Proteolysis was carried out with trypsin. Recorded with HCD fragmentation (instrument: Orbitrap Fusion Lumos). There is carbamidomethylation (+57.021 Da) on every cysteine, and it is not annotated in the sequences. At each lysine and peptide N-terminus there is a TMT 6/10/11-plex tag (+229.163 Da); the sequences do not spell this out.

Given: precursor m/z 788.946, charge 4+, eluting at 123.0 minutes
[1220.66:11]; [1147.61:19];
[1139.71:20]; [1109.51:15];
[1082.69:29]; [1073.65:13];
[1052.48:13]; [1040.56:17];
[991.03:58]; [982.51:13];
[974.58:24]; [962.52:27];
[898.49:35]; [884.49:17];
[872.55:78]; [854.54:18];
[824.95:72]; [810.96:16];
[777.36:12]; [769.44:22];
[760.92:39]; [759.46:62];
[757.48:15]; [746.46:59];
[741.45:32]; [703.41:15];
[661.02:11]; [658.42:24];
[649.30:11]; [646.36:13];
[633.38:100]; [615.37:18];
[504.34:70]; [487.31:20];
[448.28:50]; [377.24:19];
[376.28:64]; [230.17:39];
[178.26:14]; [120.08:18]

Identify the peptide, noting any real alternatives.
FAPLTLPIGHEDQFQGVVDIIEQK (0.99)

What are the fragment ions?
y1 at 376.28, y2 at 504.34, y3 at 633.38, y4 at 746.46, y6 at 974.58, y7 at 1073.65, y9^2+ at 615.37, b1 at 377.24, b2 at 448.28, b4 at 658.42, b5 at 759.46, b6 at 872.55, b8 at 1082.69, b9 at 1139.71, b11^2+ at 703.41, b12^2+ at 760.92, b13^2+ at 824.95, b14^2+ at 898.49, b15^2+ at 962.52, b16^2+ at 991.03, b17^2+ at 1040.56, b19^2+ at 1147.61, y2-NH3 at 487.31, b5-H2O at 741.45, b6-H2O at 854.54, b16-NH3^2+ at 982.51, int PIGHED at 649.30, imm. F at 120.08, intact tag at 230.17

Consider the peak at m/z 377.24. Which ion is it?
What appears at m/z 377.24 is b1, namely the first residue (F), charge 1+.